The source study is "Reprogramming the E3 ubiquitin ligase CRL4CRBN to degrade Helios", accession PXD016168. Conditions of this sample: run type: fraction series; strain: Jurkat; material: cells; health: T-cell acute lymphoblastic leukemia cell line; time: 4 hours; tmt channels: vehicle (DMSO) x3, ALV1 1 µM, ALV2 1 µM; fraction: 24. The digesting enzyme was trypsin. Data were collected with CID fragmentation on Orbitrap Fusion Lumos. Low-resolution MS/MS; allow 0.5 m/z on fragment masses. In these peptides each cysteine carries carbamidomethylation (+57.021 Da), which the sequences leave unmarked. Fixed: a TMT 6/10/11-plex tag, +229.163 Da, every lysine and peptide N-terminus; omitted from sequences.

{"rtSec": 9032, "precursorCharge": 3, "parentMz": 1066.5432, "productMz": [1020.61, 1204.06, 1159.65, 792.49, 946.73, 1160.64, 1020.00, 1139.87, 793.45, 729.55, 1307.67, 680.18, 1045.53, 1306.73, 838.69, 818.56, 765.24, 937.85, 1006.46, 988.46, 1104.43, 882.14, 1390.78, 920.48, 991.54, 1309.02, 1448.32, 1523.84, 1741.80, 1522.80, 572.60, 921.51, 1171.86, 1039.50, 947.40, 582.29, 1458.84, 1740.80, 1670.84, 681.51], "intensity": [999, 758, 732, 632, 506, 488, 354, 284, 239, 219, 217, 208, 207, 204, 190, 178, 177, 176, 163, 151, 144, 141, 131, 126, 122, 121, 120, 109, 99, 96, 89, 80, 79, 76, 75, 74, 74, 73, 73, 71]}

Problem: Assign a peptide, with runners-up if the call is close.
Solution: {"PLIQHPIDSQVAM[Oxidation]SEFPAAQPLYDER": "confident"}

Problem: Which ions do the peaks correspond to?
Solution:
582.29 → y(4)
792.49 → y(6)
920.48 → y(7)
991.54 → y(8)
1159.65 → y(10)
1306.73 → y(11)
1522.80 → y(13)
1740.80 → y(15)
681.51 → b(4)
818.56 → b(5)
572.60 → b(8)++
680.18 → b(10)++
729.55 → b(11)++
765.24 → b(12)++
838.69 → b(13)++
882.14 → b(14)++
946.73 → b(15)++
1020.00 → b(16)++
1104.43 → b(18)++
1139.87 → b(19)++
1204.06 → b(20)++
1309.02 → b(22)++
1045.53 → y(9)-NH3
937.85 → b(15)-H2O++ or b(15)-NH3++
793.45 → y(6) M+1
921.51 → y(7) M+1
1160.64 → y(10) M+1
1523.84 → y(13) M+1

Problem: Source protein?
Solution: Protein diaphanous homolog 2 (DIAPH2, O60879), residues 72 to 97.

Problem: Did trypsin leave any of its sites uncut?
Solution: Zero.

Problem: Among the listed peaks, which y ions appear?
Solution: y4, y6, y7, y8, y10, y11, y13 and y15.